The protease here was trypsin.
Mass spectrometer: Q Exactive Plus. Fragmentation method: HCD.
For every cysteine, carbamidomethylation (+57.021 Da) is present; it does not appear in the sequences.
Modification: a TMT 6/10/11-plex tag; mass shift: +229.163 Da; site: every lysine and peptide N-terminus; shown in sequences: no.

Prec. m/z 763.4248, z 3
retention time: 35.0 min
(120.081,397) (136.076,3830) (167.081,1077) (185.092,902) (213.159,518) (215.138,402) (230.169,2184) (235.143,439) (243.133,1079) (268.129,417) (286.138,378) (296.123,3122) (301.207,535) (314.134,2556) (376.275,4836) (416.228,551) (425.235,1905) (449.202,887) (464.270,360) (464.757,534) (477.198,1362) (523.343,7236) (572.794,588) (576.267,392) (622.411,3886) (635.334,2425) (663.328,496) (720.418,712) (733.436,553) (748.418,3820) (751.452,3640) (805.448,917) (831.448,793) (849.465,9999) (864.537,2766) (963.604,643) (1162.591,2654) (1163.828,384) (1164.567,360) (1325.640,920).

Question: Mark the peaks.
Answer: 376.28 is y1 +K | 523.34 is y2 +F | 622.41 is y3 +V | 751.45 is y4 +E | 864.54 is y5 +L | 963.60 is y6 +V | 301.21 is b1 +A | 464.27 is b2 +Y | 635.33 is b4 +GN | 748.42 is b5 +I | 849.47 is b6 +T | 1162.59 is b9 +PSE | 733.44 is y4-H2O | 831.45 is b6-H2O | 720.42 is a5 | 167.08 is int(PS-H2O) | 185.09 is int(PS) | 213.16 is int(VL) | 215.14 is int(IT) | 243.13 is int(LE) | 268.13 is int(TPS-H2O) | 286.14 is int(TPS) | 296.12 is int(PSE-H2O) | 314.13 is int(PSE) | 477.20 is int(PSEY) | 576.27 is int(PSEYV) | 120.08 is imm(F) | 136.08 is imm(Y) | 230.17 is whole tag

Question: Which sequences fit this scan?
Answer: AYGNITPSEYVLEVFK, near certain

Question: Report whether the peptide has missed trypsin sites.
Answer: No, none.

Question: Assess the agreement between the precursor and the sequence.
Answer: The computed m/z is 763.4241; the error is therefore +0.9 ppm.

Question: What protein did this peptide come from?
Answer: WD repeat-containing protein 3 (WDR3, A0A8V0ZP70), residues 794 to 809; number of other genes with the same peptide: 1.